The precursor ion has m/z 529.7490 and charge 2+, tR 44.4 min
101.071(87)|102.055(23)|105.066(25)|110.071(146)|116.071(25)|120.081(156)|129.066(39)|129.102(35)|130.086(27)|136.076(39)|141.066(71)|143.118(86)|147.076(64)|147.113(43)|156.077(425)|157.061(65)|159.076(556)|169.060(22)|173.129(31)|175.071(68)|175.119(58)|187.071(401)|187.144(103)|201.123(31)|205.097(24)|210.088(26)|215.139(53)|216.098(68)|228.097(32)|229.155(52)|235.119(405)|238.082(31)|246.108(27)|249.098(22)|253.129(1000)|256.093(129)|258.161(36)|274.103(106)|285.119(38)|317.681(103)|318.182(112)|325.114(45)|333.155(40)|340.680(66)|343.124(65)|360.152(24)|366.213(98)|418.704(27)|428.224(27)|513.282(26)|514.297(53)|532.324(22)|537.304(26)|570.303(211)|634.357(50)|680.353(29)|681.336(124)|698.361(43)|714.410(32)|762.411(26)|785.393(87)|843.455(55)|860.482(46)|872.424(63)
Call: DASSQGFLPH
Match confidence: very strong
Calculated monoisotopic mass: 1057.4829 Da
Error: +0.5 ppm
Matched intensity: 75%
Cleavages seen: 8 of 9
Protein's organism: Homo sapiens
Stretches of unproven order: D1-A2
Explained peaks:
- immonium Q, 101.071
- immonium H, 110.071
- immonium F, 120.081
- internal-SS-CO, 147.076
- y1, 156.077
- internal-SS-H2O, 157.061
- a2, 159.076
- b2-H2O, 169.060
- internal-SS, 175.071
- b2, 187.071
- internal-GF, 205.097
- internal-SQ, 216.098
- y2-H2O, 235.119
- a3, 246.108
- y2, 253.129
- b3-H2O, 256.093
- b3, 274.103
- internal-GFL, 318.182
- internal-QGF, 333.155
- b4-H2O, 343.124
- internal-SSQG, 360.152
- y3, 366.213
- y4, 513.282
- y5, 570.303
- y6-NH3, 681.336
- y6, 698.361
- y7, 785.393
- y8, 872.424

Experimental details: Origin (species): Homo sapiens. Recorded for this sample: method: Q Exactive, LC-MS/MS. The technique used to fragment the peptides was HCD.